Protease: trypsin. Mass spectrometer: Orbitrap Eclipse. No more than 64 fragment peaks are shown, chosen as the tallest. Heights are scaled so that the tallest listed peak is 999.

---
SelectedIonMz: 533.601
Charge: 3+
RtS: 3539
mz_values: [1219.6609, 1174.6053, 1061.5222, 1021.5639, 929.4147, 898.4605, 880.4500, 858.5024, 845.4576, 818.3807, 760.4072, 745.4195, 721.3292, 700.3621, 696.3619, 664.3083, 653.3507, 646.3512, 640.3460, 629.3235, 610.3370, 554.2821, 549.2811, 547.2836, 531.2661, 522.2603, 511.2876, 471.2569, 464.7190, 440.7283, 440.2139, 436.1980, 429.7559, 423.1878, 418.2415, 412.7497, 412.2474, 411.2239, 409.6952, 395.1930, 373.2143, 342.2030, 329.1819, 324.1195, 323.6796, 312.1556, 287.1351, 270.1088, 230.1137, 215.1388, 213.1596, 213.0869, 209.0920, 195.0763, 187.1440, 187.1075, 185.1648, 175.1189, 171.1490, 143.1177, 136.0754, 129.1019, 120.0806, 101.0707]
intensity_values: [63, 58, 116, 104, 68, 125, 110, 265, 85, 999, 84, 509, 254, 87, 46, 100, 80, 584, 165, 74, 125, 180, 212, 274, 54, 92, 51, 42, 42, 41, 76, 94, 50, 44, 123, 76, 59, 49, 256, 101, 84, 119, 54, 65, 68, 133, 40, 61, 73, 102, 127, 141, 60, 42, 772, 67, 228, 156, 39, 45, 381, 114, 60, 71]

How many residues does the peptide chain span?
Residue count: 14.

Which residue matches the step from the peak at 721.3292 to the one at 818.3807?
The gap comes to 97.0515. The residue that fits is proline (P), residue mass 97.0528.

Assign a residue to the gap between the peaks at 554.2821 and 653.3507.
Delta = 99.0686; match: valine (V) (residue mass 99.0684).

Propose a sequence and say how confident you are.
VIEPDVQPGDLC[+57.0215]TR 99%

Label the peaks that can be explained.
- y1, 175.1189
- y3, 436.1980
- y4, 549.2811
- y5, 664.3083
- y6, 721.3292
- y7, 818.3807
- y7^2, 409.6952
- b2, 213.1596
- b3, 342.2030
- b5, 554.2821
- b6, 653.3507
- y4-H2O, 531.2661
- y8-NH3, 929.4147
- y8-H2O^2, 464.7190
- a2, 185.1648
- internal PGD, 270.1088
- internal PDV, 312.1556
- internal PDVQ, 440.2139
- immonium Q, 101.0707
Probably mixed in: TLTQGLKGDPTYLVVEKDR, 4+, precursor 534.04. Ions: b2 215.1388, y3 418.2415, y4 547.2836, y5 646.3512, y6 745.4195, y7 858.5024, y8 1021.5639, y10 1219.6609